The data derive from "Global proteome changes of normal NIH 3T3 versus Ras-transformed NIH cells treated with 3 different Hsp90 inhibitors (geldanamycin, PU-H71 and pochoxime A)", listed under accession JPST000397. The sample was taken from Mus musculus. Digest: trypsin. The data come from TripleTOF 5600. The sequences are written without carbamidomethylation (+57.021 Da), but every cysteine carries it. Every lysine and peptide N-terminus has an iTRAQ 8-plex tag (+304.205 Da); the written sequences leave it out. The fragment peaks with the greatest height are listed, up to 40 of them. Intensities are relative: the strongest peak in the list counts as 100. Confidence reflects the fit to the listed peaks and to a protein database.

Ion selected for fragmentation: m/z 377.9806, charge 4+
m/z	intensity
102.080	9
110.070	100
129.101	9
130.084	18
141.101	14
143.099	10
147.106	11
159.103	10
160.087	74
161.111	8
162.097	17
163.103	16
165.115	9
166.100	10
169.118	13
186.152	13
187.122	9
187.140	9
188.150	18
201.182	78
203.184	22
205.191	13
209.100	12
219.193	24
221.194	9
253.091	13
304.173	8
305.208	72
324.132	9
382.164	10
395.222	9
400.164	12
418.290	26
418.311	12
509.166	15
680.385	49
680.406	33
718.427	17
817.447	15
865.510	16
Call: LFDHAVAK (confidence 90%)
Molecular formula: C56[13C]14H113N17[15N]2O17 | Matched intensity: 25% | Protein: Long-chain-fatty-acid--CoA ligase 4 (Acsl4, Q9QUJ7) | Protein's organism: Mus musculus | Neutral mass: 1507.893 Da | Order not shown by the fragments: F2-D3, A5-K8
Fragment assignments: 418.290 b1, 680.385 b3, 817.447 b4, 324.132 int(DHA), 400.164 int(FDH), 110.070 imm. H